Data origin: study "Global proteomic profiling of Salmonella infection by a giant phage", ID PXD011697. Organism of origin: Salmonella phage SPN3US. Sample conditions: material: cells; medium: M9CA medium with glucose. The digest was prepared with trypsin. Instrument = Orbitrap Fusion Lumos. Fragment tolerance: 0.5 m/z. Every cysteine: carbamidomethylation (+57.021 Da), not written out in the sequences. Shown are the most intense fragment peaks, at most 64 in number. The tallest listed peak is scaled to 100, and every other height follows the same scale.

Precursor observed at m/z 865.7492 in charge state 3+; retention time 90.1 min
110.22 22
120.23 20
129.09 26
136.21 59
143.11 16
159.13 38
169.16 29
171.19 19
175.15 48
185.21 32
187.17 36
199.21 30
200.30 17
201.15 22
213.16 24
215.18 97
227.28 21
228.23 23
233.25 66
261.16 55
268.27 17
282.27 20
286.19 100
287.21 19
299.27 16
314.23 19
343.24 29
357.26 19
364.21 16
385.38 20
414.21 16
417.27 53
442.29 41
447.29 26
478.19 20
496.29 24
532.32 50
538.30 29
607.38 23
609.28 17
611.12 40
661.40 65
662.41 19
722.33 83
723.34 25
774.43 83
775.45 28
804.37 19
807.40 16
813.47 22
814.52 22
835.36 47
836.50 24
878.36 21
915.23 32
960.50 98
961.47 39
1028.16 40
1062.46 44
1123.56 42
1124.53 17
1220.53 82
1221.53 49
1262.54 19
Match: VDAVGVPEHNEDIPYWIEDLER (99%)
Formula: C116H171N29O39
Monoisotopic mass: 2594.2289 Da
Precursor error: -1.2 ppm
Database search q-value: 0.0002
Protein: Uncharacterized protein (SPN3US_0217, G5DEW0)
Residues: 58-79
Stretches of unproven order: V1-D2, P7-E8, H9-D12, L20-E21
Annotation: 110.22 is H immonium | 136.21 is Y immonium | 159.13 is W immonium | 175.15 is y1 | 187.17 is a2 | 215.18 is b2 | 286.19 is b3 | 357.26 is a4 | 385.38 is b4 | 417.27 is y3 | 442.29 is b5 | 532.32 is y4 | 611.12 is y9++ | 661.40 is y5 | 662.41 is y5 isotope | 774.43 is y6 | 775.45 is y6 isotope | 915.23 is y14++ | 960.50 is y7 | 961.47 is y7 isotope | 1028.16 is y16++ | 1123.56 is y8 | 1124.53 is y8 isotope | 1220.53 is y9 | 1221.53 is y9 isotope | 1262.54 is b12